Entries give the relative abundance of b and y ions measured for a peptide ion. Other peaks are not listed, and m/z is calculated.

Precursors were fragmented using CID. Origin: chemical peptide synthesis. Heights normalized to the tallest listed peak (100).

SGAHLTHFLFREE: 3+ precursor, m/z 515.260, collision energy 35
145.061 1 b2
148.060 1 y1
177.082 1 b4 2+
216.098 2 b3
217.106 1 y3 2+
277.103 1 y2
284.148 1 b6 2+
290.640 1 y4 2+
347.182 2 y5 2+
352.677 61 b7 2+
353.157 61 b4
420.716 13 y6 2+
426.212 80 b8 2+
433.204 8 y3
466.241 18 b5
482.754 35 b9 2+
489.246 24 y7 2+
539.769 12 y8 2+
556.288 3 b10 2+
567.289 7 b6
580.273 100 y4
596.311 24 y9 2+
634.338 3 b11 2+
664.841 24 y10 2+
693.357 97 y5
698.860 5 b12 2+
700.359 10 y11 2+
704.347 45 b7
728.870 5 y12 2+
840.425 45 y6
851.416 4 b8
964.500 1 b9
977.484 2 y7
1078.532 3 y8
1111.568 1 b10
1191.616 1 y9

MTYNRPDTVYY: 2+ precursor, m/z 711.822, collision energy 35
233.095 3 b2
345.145 31 y2
382.181 1 b6 2+
396.159 1 b3
439.695 1 b7 2+
444.213 2 y3
457.224 1 y7 2+
490.219 1 b8 2+
510.202 3 b4
514.246 1 y8 2+
539.753 14 b9 2+
545.261 2 y4
595.777 2 y9 2+
621.285 100 b10 2+
646.301 2 y10 2+
660.288 1 y5
666.303 10 b5
757.340 6 y6
763.356 12 b6
878.383 5 b7
913.441 4 y7
979.430 6 b8
1027.484 4 y8
1078.499 61 b9
1190.548 4 y9
1241.562 9 b10
1291.595 1 y10

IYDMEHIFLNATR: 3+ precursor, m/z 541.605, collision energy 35
174.106 1 y3 2+
175.119 1 y1
231.127 1 y4 2+
276.167 1 y2
277.155 8 b2
287.669 1 y5 2+
347.204 1 y3
361.203 1 y6 2+
392.182 2 b3
395.165 1 b6 2+
417.745 1 y7 2+
451.707 2 b7 2+
461.247 4 y4
486.275 1 y8 2+
523.222 8 b4
525.242 2 b8 2+
550.796 2 y9 2+
574.331 4 y5
581.784 1 b9 2+
616.316 7 y10 2+
638.805 1 b10 2+
652.265 1 b5
673.830 100 y11 2+
674.324 100 b11 2+
721.399 3 y6
724.848 1 b12 2+
755.361 33 y12 2+
789.324 2 b6
834.483 1 y7
902.408 1 b7
971.542 1 y8
1049.476 1 b8
1100.585 1 y9
1162.560 1 b9

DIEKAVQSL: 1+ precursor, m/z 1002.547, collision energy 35
347.193 1 y3
358.161 1 b3
446.261 1 y4
486.256 1 b4
517.298 1 y5
557.293 1 b5
645.393 20 y6
656.361 2 b6
774.436 13 y7
784.420 2 b7
871.452 100 b8
887.520 40 y8

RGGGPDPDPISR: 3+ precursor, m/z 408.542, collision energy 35
136.079 1 b3 2+
175.119 2 y1
188.121 1 y3 2+
213.116 34 b5 2+
214.130 3 b2
236.648 78 y4 2+
262.151 6 y2
270.630 14 b6 2+
294.161 1 y5 2+
319.156 8 b7 2+
328.173 7 b4
342.687 100 y6 2+
375.235 6 y3
376.670 81 b8 2+
425.196 4 b9 2+
425.226 4 b5
472.288 74 y4
477.238 1 y9 2+
481.738 2 b10 2+
525.254 3 b11 2+
540.253 78 b6
587.315 6 y5
637.305 1 b7
684.367 11 y6
752.332 29 b8
799.394 1 y7